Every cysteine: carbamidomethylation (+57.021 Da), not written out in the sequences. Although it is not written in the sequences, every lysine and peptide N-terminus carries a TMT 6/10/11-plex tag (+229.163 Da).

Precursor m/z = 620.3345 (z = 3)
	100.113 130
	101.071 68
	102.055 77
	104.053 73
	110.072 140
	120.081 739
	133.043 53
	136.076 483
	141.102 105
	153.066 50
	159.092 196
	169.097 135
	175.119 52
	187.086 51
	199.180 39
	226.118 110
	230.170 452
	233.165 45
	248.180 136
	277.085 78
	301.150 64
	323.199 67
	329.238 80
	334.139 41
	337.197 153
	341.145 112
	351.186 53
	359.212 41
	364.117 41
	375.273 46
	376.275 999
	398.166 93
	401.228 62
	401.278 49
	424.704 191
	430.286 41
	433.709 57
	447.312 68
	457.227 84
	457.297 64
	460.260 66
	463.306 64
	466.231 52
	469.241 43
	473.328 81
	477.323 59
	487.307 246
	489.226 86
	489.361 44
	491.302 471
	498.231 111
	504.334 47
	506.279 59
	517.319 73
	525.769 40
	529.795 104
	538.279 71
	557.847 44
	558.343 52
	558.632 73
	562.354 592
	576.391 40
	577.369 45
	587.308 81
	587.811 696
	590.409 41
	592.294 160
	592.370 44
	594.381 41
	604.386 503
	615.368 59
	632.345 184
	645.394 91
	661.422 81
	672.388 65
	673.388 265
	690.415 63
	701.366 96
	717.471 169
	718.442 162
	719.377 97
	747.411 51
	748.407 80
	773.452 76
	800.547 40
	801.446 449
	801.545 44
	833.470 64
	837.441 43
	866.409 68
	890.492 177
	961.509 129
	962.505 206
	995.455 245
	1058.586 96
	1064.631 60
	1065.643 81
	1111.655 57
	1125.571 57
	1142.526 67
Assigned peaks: y1 376.275; y2 491.302; y3 604.386; y4 717.471; b3 517.319; b4 632.345; b5 719.377; b6 866.409; b7 995.455; b8 1142.526; b5-H2O 701.366; int. SM(+15.99)E 364.117; imm(E) 102.055; imm(M) 104.053; imm(F) 120.081; whole tag 230.170
Peptide candidates:
* SSIDSM(+15.99)EFLLDK (confidence 99%)
Modifications: oxidation on M6; Elemental formula: C76[13C]8H137N15[15N]2O27S; Mass error: +0.9 ppm; Protein: Transcription termination factor Rho (rho, A0A6P1ZIF2); Residues: 405-416; Specificity: one end was not made by the enzyme

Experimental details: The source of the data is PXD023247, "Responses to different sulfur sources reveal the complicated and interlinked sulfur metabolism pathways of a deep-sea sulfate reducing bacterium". Sample from Oceanidesulfovibrio marinus. Conditions of this sample: run type: fraction series; strain: CS1; material: cells. The proteins were cleaved with trypsin. Data were collected with HCD fragmentation on Q Exactive Plus.